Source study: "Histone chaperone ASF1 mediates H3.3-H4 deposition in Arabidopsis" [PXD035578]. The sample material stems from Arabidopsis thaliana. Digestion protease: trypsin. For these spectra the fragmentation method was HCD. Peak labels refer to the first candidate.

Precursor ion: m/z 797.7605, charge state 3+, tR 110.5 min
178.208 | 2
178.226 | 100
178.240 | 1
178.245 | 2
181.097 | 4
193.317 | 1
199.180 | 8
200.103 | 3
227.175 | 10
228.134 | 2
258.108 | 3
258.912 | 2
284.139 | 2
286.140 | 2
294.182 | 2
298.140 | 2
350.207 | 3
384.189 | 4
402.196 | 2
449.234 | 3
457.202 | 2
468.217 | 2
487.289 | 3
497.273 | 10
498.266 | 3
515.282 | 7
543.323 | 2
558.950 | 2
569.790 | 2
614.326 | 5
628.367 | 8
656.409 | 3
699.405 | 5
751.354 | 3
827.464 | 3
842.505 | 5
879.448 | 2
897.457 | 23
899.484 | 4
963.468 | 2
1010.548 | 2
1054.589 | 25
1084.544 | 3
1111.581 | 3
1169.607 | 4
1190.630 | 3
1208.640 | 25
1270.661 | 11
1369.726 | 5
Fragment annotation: {"y6": 614.326, "y8 +PW": 897.457, "y8²⁺": 449.234, "y9 +L": 1010.548, "y10 +T": 1111.581, "y11 +P": 1208.640, "b2 +[Carbamidomethyl]-IG": 228.134, "b4 +SS": 402.196, "b5 +L": 515.282, "b6 +I": 628.367, "b7 +A": 699.405, "b8 +Q": 827.464, "b11 +AAD": 1084.544, "y8-H2O": 879.448, "y11-H2O": 1190.630, "b4-H2O": 384.189, "b5-H2O": 497.273, "a5": 487.289, "int. AAD": 258.108, "int. ADV": 286.140}
Best match: [Carbamidomethyl]-IGSSLIAQAADVPTLPWSGSHVK (prob. 0.75)
Measured neutral mass: 2390.260 Da